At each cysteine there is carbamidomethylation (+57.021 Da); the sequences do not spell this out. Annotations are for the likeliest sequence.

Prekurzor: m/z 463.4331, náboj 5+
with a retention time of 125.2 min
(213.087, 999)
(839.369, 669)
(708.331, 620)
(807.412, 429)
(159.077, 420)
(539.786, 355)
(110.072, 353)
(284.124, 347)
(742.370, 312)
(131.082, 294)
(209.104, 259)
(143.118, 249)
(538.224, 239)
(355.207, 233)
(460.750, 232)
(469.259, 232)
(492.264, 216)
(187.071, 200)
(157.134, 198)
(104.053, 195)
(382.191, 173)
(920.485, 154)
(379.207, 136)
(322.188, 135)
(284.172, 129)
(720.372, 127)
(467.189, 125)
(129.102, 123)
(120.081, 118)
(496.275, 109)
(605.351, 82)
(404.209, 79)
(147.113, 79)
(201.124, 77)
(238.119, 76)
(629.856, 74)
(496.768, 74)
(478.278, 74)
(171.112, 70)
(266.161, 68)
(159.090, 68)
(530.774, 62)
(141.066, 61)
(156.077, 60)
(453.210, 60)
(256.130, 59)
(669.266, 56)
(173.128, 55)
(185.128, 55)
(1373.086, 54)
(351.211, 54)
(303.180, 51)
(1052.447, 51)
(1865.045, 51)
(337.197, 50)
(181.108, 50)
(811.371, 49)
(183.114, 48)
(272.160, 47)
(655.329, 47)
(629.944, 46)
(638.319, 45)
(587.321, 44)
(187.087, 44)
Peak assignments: y(1) +K = 147.113 | y(2) +H = 284.172 | y(3) +A = 355.207 | y(4) +H = 492.264 | y(5) +L = 605.351 | y(5) 2+ = 303.180 | y(6) +D = 720.372 | y(7) +S = 807.412 | y(7) 2+ = 404.209 | y(8) +L = 920.485 | y(8) 2+ = 460.750 | y(9) 2+ +A = 496.275 | y(10) 2+ +S = 539.786 | b(2) +AV = 171.112 | b(4) +AH = 379.207 | b(5) +V = 478.278 | b(7) +DD = 708.331 | b(8) +M = 839.369 | y(1)-H2O = 129.102 | y(2)-H2O = 266.161 | y(3)-H2O = 337.197 | y(10)-H2O 2+ = 530.774 | y(11)-H2O 2+ = 587.321 | a(2) = 143.118 | a(4) = 351.211 | a(8) = 811.371 | int SA-CO = 131.082 | int SA-H2O = 141.066 | int AL-CO = 157.134 | int SA = 159.077 | int LS-CO = 173.128 | int AH-CO = 181.108 | int LS-H2O = 183.114 | int AL = 185.128 | int N[Deamidated]A = 187.071 | int LS = 201.124 | int AH = 209.104 | int PN[Deamidated] = 213.087 | int ALS = 272.160 | int PN[Deamidated]A = 284.124 | int LHA = 322.188 | int SDLH = 453.210 | int HVDD = 467.189 | M immonium = 104.053 | H immonium = 110.072
Potential peptides: {"AVAHVDDMPN[Deamidated]ALSALSDLHAHK": "95%", "AVAHVDDMPNALSALSDLHAHK as its M+1 isotope": "5%"}
Either deamidation, or the instrument picked a heavier isotope.
Modifications: deamidation on N10 | Calculated monoisotopic mass: 2312.1219 Da | Error: +3.1 ppm | Matched intensity: 82% | Cleavages seen: 15 of 21 | Protein's organism: Homo sapiens | Measured neutral mass: 2312.129 Da | Order not shown by the fragments: A1-V2, A3-H4, P9-L12

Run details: The sample comes from Homo sapiens. Sample details: material: formalin-fixed paraffin-embedded tumor tissue; clinical group: diffuse large B-cell lymphoma; mixed: patient tumor and super-SILAC cell line standard; extract: tryptic peptides, strong anion exchange fractionation. MS/MS fragmentation: HCD.